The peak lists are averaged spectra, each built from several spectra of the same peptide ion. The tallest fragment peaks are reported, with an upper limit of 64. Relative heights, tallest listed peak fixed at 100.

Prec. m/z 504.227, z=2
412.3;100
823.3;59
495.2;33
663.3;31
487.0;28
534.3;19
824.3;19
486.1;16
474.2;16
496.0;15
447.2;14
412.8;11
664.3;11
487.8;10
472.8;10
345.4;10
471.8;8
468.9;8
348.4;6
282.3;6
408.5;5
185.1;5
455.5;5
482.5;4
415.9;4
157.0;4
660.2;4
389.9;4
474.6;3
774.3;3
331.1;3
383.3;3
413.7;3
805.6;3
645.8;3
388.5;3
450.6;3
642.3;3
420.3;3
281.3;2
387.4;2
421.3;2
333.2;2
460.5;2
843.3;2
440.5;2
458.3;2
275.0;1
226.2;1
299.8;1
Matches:
1. ALC[Carbamidomethyl]EGENSK (almost certain)
Mods: carbamidomethylation on C3 | Chemical formula: C39H66N12O17S | Cleavages seen: 6 of 8 | Protein match: Iron-sulfur cluster assembly protein SufB (sufB, P77522) | Order taken from the database: G5-E6, S8-K9
Identified fragments: 185.1 b2; 331.1 y3-NH3; 412.3 y7++; 468.9 y8++; 474.2 b4; 495.2 precursor-H2O++; 534.3 y5; 642.3 b6-H2O; 660.2 b6; 663.3 y6; 664.3 y6 iso1; 774.3 b7; 823.3 y7; 824.3 y7 iso1; 843.3 b8-H2O

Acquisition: Biological source: Escherichia coli. Acquired with CID fragmentation. Fragment masses are of low resolution, good to about 0.5 m/z.